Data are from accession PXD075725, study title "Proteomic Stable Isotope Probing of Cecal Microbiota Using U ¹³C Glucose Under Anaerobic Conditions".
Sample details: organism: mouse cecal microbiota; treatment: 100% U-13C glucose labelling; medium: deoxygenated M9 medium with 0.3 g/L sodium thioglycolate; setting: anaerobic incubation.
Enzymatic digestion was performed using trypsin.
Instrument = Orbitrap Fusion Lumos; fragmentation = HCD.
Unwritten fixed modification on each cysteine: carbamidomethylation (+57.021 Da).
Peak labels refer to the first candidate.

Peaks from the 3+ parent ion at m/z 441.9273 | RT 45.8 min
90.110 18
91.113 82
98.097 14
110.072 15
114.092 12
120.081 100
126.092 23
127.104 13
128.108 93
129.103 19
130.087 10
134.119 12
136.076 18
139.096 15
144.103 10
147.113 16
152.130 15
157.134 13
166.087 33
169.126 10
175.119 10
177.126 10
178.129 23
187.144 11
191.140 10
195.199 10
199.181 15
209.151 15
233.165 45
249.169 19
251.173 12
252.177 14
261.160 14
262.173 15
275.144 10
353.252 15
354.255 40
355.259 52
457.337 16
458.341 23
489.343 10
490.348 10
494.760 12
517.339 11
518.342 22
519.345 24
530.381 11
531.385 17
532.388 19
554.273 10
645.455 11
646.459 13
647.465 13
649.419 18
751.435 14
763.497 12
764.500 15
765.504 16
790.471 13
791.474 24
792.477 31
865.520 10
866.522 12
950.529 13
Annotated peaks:
147.113,y1
489.343,y4
751.435,y6
950.529,y8
261.160,b2
129.103,y1-H2O
130.087,y1-NH3
233.165,a2
120.081,Imm-F
Peptide: IFLAQFDTIKK
Conf.: 0.99
Mods: none
Precursor error: +0.2 ppm
Bonds covered: 5 of 10
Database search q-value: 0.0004
Order not shown by the fragments: I1-F2, A4-Q5, F6-D7, T8-K10